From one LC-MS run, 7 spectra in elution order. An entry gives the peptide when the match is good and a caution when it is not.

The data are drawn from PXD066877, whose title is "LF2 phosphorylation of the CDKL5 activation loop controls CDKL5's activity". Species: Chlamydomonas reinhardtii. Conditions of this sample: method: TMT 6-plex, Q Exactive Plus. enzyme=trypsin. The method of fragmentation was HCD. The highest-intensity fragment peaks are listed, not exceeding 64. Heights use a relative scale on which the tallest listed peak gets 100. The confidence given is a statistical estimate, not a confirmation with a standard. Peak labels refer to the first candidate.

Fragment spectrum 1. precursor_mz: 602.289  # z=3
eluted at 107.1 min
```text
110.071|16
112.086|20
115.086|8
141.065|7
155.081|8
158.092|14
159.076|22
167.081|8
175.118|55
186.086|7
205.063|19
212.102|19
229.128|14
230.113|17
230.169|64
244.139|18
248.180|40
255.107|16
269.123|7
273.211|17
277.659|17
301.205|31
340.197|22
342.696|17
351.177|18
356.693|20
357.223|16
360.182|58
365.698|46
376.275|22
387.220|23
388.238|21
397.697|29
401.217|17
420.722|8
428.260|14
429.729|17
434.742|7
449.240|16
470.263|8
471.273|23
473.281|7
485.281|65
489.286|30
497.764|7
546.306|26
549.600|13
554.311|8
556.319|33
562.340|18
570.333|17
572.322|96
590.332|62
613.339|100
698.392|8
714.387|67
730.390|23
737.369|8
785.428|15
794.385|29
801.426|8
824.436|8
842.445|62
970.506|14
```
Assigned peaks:
| m/z | ion |
|---|---|
| 175.118 | y1 |
| 301.205 | b1 |
| 388.238 | b2 |
| 489.286 | b3 |
| 590.332 | b4 |
| 737.369 | b5 |
| 794.385 | b6 |
| 158.092 | y1-NH3 |
| 244.139 | y2-H3PO4 |
| 357.223 | y3-H3PO4 |
| 428.260 | y4-H3PO4 |
| 255.107 | y4-NH3++ |
| 485.281 | y5-H3PO4 |
| 556.319 | y6-H3PO4 |
| 613.339 | y7-H3PO4 |
| 714.387 | y8-H3PO4 |
| 785.428 | y9-H3PO4 |
| 842.445 | y10-H3PO4 |
| 970.506 | y12-H3PO4 |
| 471.273 | b3-H2O |
| 572.322 | b4-H2O |
| 730.390 | b6-CH4SO |
| 801.426 | b7-CH4SO |
| 273.211 | a1 |
| 562.340 | a4 |
| 141.065 | internal-TG-H2O |
| 159.076 | internal-TG |
| 186.086 | internal-GAG |
| 205.063 | internal-M[Oxidation]G |
| 212.102 | internal-GAT-H2O |
| 230.113 | internal-GAT |
| 112.086 | immonium R-NH3 |
| 230.169 | intact tag |
Likeliest peptide: [TMT6plex]-ASTTM[Oxidation]GAGATGAGALS[Phospho]R
Conf.: 0.99
Elemental formula: C66[13C]4H123N21[15N]O29PS
Calculated monoisotopic mass: 1803.8389 Da

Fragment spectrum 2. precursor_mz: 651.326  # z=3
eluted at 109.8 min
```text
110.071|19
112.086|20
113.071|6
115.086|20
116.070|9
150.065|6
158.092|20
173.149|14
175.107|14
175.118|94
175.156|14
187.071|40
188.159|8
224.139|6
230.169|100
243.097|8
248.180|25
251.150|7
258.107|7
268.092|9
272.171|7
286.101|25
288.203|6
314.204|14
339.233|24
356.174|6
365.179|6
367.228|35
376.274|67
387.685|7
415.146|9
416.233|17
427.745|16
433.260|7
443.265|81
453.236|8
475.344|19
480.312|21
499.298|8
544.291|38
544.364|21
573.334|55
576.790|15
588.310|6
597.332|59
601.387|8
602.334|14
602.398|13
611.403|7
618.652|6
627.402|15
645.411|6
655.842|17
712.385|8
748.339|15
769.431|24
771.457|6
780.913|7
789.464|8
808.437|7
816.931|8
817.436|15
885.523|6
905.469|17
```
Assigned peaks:
| m/z | ion |
|---|---|
| 175.118 | y1 |
| 288.203 | y2 |
| 573.334 | y5 |
| 885.523 | y8 |
| 443.265 | y8++ |
| 367.228 | b1 |
| 480.312 | b2 |
| 158.092 | y1-NH3 |
| 769.431 | y7-NH3 |
| 339.233 | a1 |
| 110.071 | immonium H |
| 112.086 | immonium R-NH3 |
| 230.169 | intact tag |
Likeliest peptide: [TMT6plex]-HLT[Phospho]GSM[Oxidation]DVGRPSTLR
Conf.: 0.55
Close rivals: [TMT6plex]-HLTGS[Phospho]M[Oxidation]DVGRPSTLR, 0.35
The site of the modification is ambiguous.

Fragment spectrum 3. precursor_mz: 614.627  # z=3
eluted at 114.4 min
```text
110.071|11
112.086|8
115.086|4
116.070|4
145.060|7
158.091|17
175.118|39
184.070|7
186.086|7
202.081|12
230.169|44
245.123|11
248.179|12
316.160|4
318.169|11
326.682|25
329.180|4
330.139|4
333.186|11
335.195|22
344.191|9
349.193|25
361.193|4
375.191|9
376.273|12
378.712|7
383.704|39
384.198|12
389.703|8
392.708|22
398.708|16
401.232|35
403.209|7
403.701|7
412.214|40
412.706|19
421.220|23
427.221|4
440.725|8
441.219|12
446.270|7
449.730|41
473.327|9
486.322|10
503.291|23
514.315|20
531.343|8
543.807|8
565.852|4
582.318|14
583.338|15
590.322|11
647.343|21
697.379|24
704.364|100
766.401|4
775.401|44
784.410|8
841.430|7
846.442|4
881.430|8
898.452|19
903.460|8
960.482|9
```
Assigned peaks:
| m/z | ion |
|---|---|
| 175.118 | y1 |
| 333.186 | y3 |
| 446.270 | y4 |
| 503.291 | y5 |
| 590.322 | y6 |
| 647.343 | y7 |
| 704.364 | y8 |
| 775.401 | y9 |
| 846.442 | y10 |
| 903.460 | y11 |
| 960.482 | y12 |
| 401.232 | b2 |
| 514.315 | b3 |
| 158.091 | y1-NH3 |
| 245.123 | y2-NH3 |
| 316.160 | y3-NH3 |
| 583.338 | b4-H3PO4 |
| 697.379 | b5-H3PO4 |
| 784.410 | b6-H3PO4 |
| 841.430 | b7-H3PO4 |
| 898.452 | b8-H3PO4 |
| 486.322 | a3 |
| 145.060 | internal-SG |
| 184.070 | internal-NS-H2O |
| 186.086 | internal-GGA |
| 202.081 | internal-NS |
| 329.180 | internal-SGLA |
| 112.086 | immonium R-NH3 |
| 230.169 | intact tag |
Likeliest peptide: [TMT6plex]-GNIS[Phospho]NSGGAAGGSGLASR
Conf.: 0.98
Elemental formula: C67[13C]4H122N24[15N]O30P
Calculated monoisotopic mass: 1840.8632 Da

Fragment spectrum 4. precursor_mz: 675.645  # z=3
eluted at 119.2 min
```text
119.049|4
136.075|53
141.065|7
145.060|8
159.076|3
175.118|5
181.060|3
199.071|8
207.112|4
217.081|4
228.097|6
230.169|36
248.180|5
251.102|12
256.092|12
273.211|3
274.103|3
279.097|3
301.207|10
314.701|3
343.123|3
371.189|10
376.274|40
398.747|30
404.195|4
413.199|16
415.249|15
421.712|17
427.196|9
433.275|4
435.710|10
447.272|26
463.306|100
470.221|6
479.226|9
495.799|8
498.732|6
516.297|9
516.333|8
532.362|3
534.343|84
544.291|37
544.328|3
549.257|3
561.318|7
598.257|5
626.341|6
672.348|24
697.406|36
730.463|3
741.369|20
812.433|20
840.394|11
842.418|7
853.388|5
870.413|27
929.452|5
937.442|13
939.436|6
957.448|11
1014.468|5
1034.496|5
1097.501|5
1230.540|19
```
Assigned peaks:
| m/z | ion |
|---|---|
| 376.274 | y1 |
| 463.306 | y2 |
| 534.343 | y3 |
| 697.406 | y4 |
| 812.433 | y5 |
| 301.207 | b1 |
| 415.249 | b2 |
| 544.291 | b3 |
| 672.348 | b4 |
| 516.333 | y3-H2O |
| 741.369 | b5-H3PO4 |
| 870.413 | b6-H3PO4 |
| 957.448 | b7-H3PO4 |
| 1014.468 | b8-H3PO4 |
| 1230.540 | b10-H3PO4 |
| 273.211 | a1 |
| 516.297 | a3 |
| 141.065 | internal-GT-H2O |
| 145.060 | internal-SG |
| 159.076 | internal-GT |
| 199.071 | internal-ES-H2O |
| 217.081 | internal-ES |
| 251.102 | internal-DY-CO |
| 256.092 | internal-ESG-H2O |
| 274.103 | internal-ESG |
| 279.097 | internal-DY |
| 136.075 | immonium Y |
| 230.169 | intact tag |
Likeliest peptide: [TMT6plex]-ANEQS[Phospho]ESGTDYASK[TMT6plex]
Conf.: 0.99
Elemental formula: C75[13C]8H132N19[15N]2O35P
Calculated monoisotopic mass: 2023.9141 Da

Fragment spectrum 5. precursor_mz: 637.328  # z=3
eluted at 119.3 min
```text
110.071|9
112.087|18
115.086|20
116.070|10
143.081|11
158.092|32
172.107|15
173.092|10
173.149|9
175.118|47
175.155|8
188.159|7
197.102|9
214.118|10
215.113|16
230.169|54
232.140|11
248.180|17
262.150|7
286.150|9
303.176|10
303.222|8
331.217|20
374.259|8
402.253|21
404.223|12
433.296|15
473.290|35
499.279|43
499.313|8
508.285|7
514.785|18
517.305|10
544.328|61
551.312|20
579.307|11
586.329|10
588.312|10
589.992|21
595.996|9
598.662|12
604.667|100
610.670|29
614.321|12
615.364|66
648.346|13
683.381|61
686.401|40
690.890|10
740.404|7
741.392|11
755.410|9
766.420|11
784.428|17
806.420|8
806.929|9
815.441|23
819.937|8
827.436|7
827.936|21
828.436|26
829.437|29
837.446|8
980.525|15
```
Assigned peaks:
| m/z | ion |
|---|---|
| 175.118 | y1 |
| 232.140 | y2 |
| 303.176 | y3 |
| 404.223 | y4 |
| 517.305 | y5 |
| 331.217 | b1 |
| 402.253 | b2 |
| 473.290 | b3 |
| 544.328 | b4 |
| 615.364 | b5 |
| 686.401 | b6 |
| 815.441 | b7 |
| 514.785 | b9++ |
| 158.092 | y1-NH3 |
| 215.113 | y2-NH3 |
| 286.150 | y3-NH3 |
| 586.329 | y6-H3PO4 |
| 683.381 | y7-H3PO4 |
| 784.428 | y8-H3PO4 |
| 499.279 | y10-H3PO4++ |
| 741.392 | y16-H3PO4++ |
| 648.346 | b12-H3PO4++ |
| 755.410 | b14-H3PO4++ |
| 303.222 | a1 |
| 374.259 | a2 |
| 604.667 | prec-H3PO4+++ |
| 115.086 | internal-AA-CO |
| 143.081 | internal-AA |
| 173.092 | internal-TA |
| 214.118 | internal-AAA |
| 112.087 | immonium R-NH3 |
| 230.169 | intact tag |
Likeliest peptide: [TMT6plex]-TAAAAAEGRTPS[Phospho]LTAGR
Conf.: 0.98
Elemental formula: C73[13C]4H134N24[15N]O29P
Calculated monoisotopic mass: 1908.9621 Da

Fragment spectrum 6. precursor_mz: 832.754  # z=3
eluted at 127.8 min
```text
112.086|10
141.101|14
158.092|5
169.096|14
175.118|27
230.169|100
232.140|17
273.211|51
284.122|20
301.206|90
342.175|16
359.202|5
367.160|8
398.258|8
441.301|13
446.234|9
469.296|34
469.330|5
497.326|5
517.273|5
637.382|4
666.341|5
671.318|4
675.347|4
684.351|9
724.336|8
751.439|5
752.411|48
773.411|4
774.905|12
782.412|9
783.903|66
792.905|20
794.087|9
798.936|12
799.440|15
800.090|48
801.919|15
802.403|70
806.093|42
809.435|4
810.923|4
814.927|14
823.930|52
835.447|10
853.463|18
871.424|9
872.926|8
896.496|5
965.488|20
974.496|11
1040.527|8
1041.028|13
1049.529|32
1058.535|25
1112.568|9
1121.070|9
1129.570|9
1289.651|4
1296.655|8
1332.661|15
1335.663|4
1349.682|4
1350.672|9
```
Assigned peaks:
| m/z | ion |
|---|---|
| 175.118 | y1 |
| 359.202 | y3 |
| 446.234 | y4 |
| 517.273 | y5 |
| 802.403 | y8 |
| 724.336 | y14++ |
| 872.926 | y17++ |
| 301.206 | b1 |
| 398.258 | b2 |
| 469.296 | b3 |
| 637.382 | b5 |
| 752.411 | b6 |
| 853.463 | b7 |
| 158.092 | y1-NH3 |
| 342.175 | y3-NH3 |
| 871.424 | y9-H3PO4 |
| 1349.682 | y14-H3PO4 |
| 675.347 | y14-H3PO4++ |
| 773.411 | y16-H3PO4++ |
| 823.930 | y17-H3PO4++ |
| 965.488 | y20-H3PO4++ |
| 1049.529 | y22-H3PO4++ |
| 835.447 | b7-H2O |
| 798.936 | b15-H3PO4++ |
| 1112.568 | b22-H3PO4++ |
| 273.211 | a1 |
| 441.301 | a3 |
| 800.090 | prec-H3PO4+++ |
| 141.101 | internal-PA-CO |
| 169.096 | internal-PA |
| 284.122 | internal-PAD |
| 112.086 | immonium R-NH3 |
| 230.169 | intact tag |
| 799.440 | b15-H3PO4++ isotope |
Likeliest peptide: [TMT6plex]-APAPADTPVPAGPRS[Phospho]PSTASPSR
Conf.: 0.98
Elemental formula: C101[13C]4H172N30[15N]O37P
Calculated monoisotopic mass: 2495.2373 Da

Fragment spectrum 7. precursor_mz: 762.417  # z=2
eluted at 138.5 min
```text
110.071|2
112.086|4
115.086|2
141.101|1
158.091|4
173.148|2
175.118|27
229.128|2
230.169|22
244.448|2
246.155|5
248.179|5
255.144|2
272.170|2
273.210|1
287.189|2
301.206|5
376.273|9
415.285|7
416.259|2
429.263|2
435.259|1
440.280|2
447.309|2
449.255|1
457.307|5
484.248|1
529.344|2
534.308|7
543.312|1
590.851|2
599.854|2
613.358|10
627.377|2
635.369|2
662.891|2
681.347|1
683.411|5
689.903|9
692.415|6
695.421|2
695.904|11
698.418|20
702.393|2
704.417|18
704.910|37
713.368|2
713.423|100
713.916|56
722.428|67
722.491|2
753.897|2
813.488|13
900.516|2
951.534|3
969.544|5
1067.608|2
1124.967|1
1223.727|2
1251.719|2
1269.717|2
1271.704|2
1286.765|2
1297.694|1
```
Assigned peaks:
| m/z | ion |
|---|---|
| 175.118 | y1 |
| 246.155 | y2 |
| 416.259 | y4 |
| 529.344 | y5 |
| 813.488 | y9 |
| 900.516 | y10 |
| 301.206 | b1 |
| 457.307 | b2 |
| 158.091 | y1-NH3 |
| 229.128 | y2-NH3 |
| 969.544 | y11-H3PO4 |
| 440.280 | b2-NH3 |
| 613.358 | b4-H3PO4 |
| 449.255 | b8-H3PO4++ |
| 1067.608 | b10-H3PO4 |
| 534.308 | b10-H3PO4++ |
| 590.851 | b11-H3PO4++ |
| 1251.719 | b12-H3PO4 |
| 273.210 | a1 |
| 713.423 | prec-H3PO4++ |
| 753.897 | prec-NH3++ |
| 112.086 | immonium R-NH3 |
| 230.169 | intact tag |
Likeliest peptide: [TMT6plex]-ARS[Phospho]SGAGVLGLAR
Conf.: 0.75
Close rivals: [TMT6plex]-ARSS[Phospho]GAGVLGLAR, 0.20
The site of the modification is ambiguous.